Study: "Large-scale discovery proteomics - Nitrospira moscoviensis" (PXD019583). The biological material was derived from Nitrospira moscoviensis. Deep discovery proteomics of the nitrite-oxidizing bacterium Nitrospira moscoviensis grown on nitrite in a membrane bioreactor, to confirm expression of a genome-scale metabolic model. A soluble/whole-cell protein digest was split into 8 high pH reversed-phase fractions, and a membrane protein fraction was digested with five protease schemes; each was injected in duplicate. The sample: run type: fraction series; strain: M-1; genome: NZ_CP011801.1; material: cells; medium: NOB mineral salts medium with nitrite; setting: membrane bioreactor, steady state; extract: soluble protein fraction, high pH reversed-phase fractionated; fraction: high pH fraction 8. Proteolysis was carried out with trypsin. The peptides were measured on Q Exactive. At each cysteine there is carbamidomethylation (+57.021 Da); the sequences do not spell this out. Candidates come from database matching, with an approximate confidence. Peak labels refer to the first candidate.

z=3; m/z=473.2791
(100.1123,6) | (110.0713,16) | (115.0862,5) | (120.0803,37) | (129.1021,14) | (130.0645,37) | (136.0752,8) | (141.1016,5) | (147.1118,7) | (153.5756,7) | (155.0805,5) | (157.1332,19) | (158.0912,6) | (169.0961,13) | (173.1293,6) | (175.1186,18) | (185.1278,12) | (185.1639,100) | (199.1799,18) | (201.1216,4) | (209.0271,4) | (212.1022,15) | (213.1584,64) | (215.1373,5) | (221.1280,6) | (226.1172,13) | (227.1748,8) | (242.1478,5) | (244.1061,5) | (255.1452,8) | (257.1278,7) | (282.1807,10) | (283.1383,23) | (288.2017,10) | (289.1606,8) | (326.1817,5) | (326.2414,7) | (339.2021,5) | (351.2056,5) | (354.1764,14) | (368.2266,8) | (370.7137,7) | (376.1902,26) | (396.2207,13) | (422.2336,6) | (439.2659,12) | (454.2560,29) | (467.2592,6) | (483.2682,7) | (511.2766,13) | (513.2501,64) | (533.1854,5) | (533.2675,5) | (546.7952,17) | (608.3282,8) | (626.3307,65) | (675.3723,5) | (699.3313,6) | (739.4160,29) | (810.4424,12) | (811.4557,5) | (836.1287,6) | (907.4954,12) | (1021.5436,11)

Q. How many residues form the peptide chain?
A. The peptide has 15 residues.

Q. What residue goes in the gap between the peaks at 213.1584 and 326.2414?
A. Delta = 113.0830; match: leucine or isoleucine (L/I) (residue mass 113.0841).

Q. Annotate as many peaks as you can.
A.
mz,ion
175.1186,y1 +R
289.1606,y3 +GG
376.1902,y4 +S
513.2501,y5 +H
257.1278,y5++
626.3307,y6 +I
739.4160,y7 +I
810.4424,y8 +A
907.4954,y9 +P
454.2560,y9++
1021.5436,y11 +GG
511.2766,y11++
546.7952,y12++ +A
213.1584,b2 +VL
326.2414,b3 +L
158.0912,y1-NH3
608.3282,y6-H2O
185.1639,a2
141.1016,int PA-CO
155.0805,int GP
157.1332,int LA-CO
169.0961,int PA
185.1278,int LA
199.1799,int LL-CO
212.1022,int GGP
226.1172,int GPA
227.1748,int LL
242.1478,int LAG
282.1807,int PAI
283.1383,int AGGP
339.2021,int GPAI
110.0713,H immonium

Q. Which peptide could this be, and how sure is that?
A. VLLAGGPAIIHSGGR - very strong, 99%

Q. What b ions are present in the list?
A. b2 and b3.

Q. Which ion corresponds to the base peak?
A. At m/z 185.1639: a2, corresponding to the first 2 residues (VL), charge 1+, minus CO.

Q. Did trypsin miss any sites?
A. There are none.

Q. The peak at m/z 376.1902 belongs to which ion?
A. What appears at m/z 376.1902 is y4, namely the last 4 residues (SGGR), charge 1+.